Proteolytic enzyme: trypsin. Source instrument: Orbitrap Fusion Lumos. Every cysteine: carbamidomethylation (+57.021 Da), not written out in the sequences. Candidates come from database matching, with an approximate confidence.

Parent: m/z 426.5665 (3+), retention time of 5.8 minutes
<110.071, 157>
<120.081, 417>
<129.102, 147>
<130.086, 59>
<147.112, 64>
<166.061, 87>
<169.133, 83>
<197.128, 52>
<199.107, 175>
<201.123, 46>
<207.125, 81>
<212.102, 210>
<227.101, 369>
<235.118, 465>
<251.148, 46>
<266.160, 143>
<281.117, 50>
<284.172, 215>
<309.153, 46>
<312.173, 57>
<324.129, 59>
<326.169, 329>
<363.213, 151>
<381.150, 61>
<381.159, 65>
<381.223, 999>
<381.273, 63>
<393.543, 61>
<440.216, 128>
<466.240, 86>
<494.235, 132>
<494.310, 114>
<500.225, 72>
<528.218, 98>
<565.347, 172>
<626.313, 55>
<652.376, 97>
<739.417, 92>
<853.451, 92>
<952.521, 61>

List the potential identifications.
VPEVNSSALPHK
Confidence: 99%

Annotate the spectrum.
[(110.071, "Imm-H"), (129.102, "y1-18"), (130.086, "y1-17"), (147.112, "y1"), (169.133, "a2"), (197.128, "b2"), (199.107, "internal PE-28"), (207.125, "internal PH-28"), (227.101, "internal PE"), (235.118, "internal PH"), (266.160, "y2-18"), (284.172, "y2"), (326.169, "b3"), (363.213, "y3-18"), (381.223, "y3"), (393.543, "y11(3+)"), (440.216, "internal PEVN"), (494.310, "y4"), (565.347, "y5"), (626.313, "b6"), (652.376, "y6"), (739.417, "y7"), (853.451, "y8"), (952.521, "y9")]